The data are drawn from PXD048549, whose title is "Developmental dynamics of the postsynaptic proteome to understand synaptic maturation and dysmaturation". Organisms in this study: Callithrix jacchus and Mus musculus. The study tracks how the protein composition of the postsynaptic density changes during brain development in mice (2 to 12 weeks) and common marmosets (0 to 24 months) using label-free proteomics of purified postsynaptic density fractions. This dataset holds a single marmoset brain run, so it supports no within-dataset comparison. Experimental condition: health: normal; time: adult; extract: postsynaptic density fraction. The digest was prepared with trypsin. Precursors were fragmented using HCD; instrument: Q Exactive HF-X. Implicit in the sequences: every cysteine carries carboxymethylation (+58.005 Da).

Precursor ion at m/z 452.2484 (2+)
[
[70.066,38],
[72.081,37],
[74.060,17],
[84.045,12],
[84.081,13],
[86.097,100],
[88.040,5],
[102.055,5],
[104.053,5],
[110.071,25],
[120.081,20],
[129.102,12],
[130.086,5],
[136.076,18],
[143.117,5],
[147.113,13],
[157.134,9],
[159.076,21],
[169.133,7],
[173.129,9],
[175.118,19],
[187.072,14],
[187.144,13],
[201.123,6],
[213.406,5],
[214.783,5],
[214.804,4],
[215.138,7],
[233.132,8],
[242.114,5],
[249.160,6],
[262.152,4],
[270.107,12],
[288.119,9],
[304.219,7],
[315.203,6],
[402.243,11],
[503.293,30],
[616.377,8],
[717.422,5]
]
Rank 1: DATLTGLGR
Estimated confidence: secure
Runners-up: none found
Modified residues: none | Molecular formula: C37H66N12O14 | Theoretical neutral mass: 902.4821 Da | Precursor mass error: +0.1 ppm | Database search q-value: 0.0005 | Organism: Callithrix jacchus | Precursor neutral mass: 902.482 Da
Interpreted peaks:
| m/z | ion |
|---|---|
| 175.118 | y1 |
| 402.243 | y4 |
| 503.293 | y5 |
| 616.377 | y6 |
| 717.422 | y7 |
| 187.072 | b2 |
| 288.119 | b3 |
| 270.107 | b3-H2O |
| 88.040 | a1 |
| 159.076 | a2 |
| 187.144 | int TL-CO |
| 215.138 | int TL |
| 74.060 | imm T |
| 86.097 | imm L/I |